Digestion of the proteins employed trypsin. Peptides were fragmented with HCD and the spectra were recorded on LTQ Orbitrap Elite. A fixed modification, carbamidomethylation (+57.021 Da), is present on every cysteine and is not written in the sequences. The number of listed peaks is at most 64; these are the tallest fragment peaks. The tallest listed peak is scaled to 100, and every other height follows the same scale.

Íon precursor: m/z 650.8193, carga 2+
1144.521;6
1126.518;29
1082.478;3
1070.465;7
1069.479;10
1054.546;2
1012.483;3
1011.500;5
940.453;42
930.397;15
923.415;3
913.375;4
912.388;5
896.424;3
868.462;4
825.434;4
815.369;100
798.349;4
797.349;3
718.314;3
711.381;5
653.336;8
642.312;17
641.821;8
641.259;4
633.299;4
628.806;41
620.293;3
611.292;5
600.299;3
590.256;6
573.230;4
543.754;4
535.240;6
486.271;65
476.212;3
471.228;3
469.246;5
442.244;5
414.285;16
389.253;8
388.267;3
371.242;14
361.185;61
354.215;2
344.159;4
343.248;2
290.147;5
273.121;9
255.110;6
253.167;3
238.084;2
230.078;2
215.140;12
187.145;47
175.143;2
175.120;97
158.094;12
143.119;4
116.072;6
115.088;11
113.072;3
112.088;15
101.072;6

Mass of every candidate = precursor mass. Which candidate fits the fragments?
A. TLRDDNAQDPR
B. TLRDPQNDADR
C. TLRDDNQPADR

Option B, TLRDPQNDADR. b and y ions matched: 9 for A, 17 for B and 13 for C.

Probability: 0.99
Assignments:
- y1, 175.120
- y2, 290.147
- y3, 361.185
- y4, 476.212
- y5, 590.256
- y6, 718.314
- y7, 815.369
- y8, 930.397
- y9^2, 543.754
- y10^2, 600.299
- b2, 215.140
- b3, 371.242
- b4, 486.271
- b6, 711.381
- b8, 940.453
- b9, 1011.500
- b10, 1126.518
- y1-NH3, 158.094
- y2-NH3, 273.121
- y3-NH3, 344.159
- y5-NH3, 573.230
- y7-NH3, 798.349
- y8-H2O, 912.388
- y8-NH3, 913.375
- y9-NH3, 1069.479
- y9-NH3^2, 535.240
- b3-NH3, 354.215
- b4-NH3, 469.246
- a2, 187.145
- a3, 343.248
- precursor-H2O^2, 641.821
- precursor-NH3^2, 642.312
- internal ND, 230.078
- internal PQNDAD, 641.259
- imm Q, 101.072
- imm R-NH3, 112.088